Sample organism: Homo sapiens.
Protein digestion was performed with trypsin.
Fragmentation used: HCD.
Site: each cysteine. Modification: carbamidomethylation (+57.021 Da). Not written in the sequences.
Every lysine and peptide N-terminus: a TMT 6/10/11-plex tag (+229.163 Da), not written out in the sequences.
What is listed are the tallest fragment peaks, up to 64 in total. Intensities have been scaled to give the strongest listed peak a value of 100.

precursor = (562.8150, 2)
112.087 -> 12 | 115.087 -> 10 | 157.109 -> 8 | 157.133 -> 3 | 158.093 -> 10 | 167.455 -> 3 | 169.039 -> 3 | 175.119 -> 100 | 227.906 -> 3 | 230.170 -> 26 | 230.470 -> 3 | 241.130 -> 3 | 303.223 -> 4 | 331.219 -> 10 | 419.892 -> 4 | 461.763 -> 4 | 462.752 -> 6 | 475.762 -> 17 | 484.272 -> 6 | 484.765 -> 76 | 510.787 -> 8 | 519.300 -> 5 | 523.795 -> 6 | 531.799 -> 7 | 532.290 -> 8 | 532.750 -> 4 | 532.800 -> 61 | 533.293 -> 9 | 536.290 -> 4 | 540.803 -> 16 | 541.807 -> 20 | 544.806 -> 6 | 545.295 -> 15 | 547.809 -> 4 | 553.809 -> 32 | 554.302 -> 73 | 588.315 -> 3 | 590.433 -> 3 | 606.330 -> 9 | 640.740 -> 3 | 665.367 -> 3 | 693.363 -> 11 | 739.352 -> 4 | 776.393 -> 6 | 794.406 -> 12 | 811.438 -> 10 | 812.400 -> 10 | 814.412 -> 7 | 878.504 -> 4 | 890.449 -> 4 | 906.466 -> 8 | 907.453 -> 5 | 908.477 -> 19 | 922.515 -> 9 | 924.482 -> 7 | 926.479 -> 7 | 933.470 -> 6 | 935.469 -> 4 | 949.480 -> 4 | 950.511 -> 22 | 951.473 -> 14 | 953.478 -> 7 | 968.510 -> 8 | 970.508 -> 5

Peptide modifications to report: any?
The answer is no.

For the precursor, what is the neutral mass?
1123.615 Da; that is (m/z − 1.00728) times 2.

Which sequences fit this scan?
  TTSSSTRR	near certain

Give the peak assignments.
175.119: y(1)
331.219: b(1)
519.300: b(3)
606.330: b(4)
693.363: b(5)
794.406: b(6)
950.511: b(7)
475.762: b(7)(2+)
157.109: y(1)-H2O
158.093: y(1)-NH3
588.315: b(4)-H2O
776.393: b(6)-H2O
303.223: a(1)
665.367: a(5)
922.515: a(7)
553.809: prec-H2O(2+)
554.302: prec-NH3(2+)
112.087: imm R-NH3
230.170: tag ion

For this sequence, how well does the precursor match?
+0.5 ppm, based on a calculated m/z of 562.8147.

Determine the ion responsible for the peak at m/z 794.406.
The signal at m/z 794.406 corresponds to b(6), namely the first 6 residues (TTSSST), charge 1+.

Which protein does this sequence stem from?
Keratin, type II cytoskeletal 1 (KRT1, P04264), residues 31 to 38.

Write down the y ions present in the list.
y1.